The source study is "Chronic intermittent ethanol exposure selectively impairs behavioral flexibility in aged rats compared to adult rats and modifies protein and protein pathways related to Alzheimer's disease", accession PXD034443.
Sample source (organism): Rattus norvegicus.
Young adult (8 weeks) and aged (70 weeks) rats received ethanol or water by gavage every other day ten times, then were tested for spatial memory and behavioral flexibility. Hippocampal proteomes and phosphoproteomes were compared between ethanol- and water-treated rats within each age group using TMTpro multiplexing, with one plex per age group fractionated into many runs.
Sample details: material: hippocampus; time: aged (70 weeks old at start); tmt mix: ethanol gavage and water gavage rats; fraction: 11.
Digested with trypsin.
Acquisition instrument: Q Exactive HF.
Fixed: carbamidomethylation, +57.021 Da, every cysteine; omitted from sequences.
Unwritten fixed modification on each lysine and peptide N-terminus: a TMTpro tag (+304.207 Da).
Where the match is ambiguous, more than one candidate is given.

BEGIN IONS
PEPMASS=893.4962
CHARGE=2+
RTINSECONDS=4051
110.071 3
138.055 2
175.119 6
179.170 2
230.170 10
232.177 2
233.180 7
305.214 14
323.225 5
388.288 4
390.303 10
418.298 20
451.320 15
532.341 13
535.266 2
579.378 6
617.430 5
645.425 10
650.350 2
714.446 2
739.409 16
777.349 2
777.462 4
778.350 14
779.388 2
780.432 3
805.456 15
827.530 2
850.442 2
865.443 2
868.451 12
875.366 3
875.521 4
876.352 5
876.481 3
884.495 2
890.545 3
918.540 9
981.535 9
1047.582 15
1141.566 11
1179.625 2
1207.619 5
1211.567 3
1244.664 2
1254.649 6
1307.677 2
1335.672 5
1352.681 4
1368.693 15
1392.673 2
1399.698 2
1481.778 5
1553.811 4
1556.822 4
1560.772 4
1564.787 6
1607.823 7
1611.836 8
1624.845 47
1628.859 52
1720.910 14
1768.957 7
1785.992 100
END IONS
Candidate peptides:
1. INLCLECQK: 0.99
Calculated mass: 1784.9774 Da
Error: +0.2 ppm
Intensity explained: 55%
Bonds covered: 8 of 8
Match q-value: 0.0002
Observed mass: 1784.978 Da
Residues whose order the peaks leave open: none
Fragment matches:
m/z 1785.99: precursor
m/z 418.30: b1
m/z 739.41: y3
m/z 451.32: y1
m/z 1047.58: b6
m/z 1368.69: y8
m/z 805.46: b4
m/z 305.21: tag ion
m/z 532.34: b2
m/z 868.45: y4
m/z 1141.57: y6
m/z 645.43: b3
m/z 390.30: a1
m/z 918.54: b5
m/z 981.54: y5
m/z 1254.65: y7
m/z 579.38: y2
m/z 1207.62: b7
m/z 1335.67: b8
m/z 617.43: a3
m/z 777.46: a4
m/z 890.55: a5
m/z 884.50: precursor-18^2+
m/z 1307.68: a8
m/z 1179.63: a7
m/z 850.44: y4-18